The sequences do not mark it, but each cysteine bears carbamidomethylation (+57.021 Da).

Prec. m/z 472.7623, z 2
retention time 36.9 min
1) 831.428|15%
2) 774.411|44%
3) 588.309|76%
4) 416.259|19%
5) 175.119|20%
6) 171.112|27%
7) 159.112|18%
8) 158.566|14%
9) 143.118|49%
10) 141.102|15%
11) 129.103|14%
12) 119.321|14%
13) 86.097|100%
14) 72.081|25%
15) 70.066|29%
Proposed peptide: LGSVGDQLR 0.99
Modifications: none | Chemical formula: C39H69N13O14 | Monoisotopic mass: 943.5087 Da | Error: +1.4 ppm | Backbone bonds with an ion: 5 of 8 | Neutral mass: 943.510 Da
Peak assignments:
mz,ion
175.119,y1
416.259,y3
588.309,y5
774.411,y7
831.428,y8
171.112,b2
143.118,a2
72.081,V immonium
86.097,L/I immonium

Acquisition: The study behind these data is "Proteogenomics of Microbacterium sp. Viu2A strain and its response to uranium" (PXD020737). Biological source: Microbacterium sp. Sample conditions: strain: Viu2A. The sample was digested using trypsin. The instrument was Q Exactive HF.